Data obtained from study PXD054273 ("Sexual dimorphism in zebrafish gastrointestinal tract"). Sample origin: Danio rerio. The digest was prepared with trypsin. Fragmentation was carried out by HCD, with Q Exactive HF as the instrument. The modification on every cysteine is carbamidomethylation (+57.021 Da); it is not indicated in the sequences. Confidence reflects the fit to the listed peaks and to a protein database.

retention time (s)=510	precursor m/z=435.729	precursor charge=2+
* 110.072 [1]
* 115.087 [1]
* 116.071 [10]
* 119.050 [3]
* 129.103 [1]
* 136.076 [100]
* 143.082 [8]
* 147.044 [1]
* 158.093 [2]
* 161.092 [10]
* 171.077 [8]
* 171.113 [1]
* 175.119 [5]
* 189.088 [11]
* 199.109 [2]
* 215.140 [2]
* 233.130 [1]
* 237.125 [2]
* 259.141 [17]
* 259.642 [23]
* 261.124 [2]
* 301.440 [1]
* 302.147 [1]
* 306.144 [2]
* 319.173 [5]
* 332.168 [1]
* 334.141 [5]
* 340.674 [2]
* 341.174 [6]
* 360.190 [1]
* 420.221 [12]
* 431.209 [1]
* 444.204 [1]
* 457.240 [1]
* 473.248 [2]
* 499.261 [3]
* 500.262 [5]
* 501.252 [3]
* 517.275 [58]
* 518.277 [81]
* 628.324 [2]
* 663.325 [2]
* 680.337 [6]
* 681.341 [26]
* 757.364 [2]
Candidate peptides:
* IEALHCK	likely, 70%
* KSSFTSGR via the M+1 peak	unlikely, 10%
* anything else	unlikely, 20%
Precursor neutral mass: 869.443 Da
Interpreted peaks (best match): 110.072 -> imm H | 129.103 -> y1-H2O+ | 215.140 -> a2+ | 444.204 -> y3+ | 628.324 -> y5+ | 757.364 -> y6+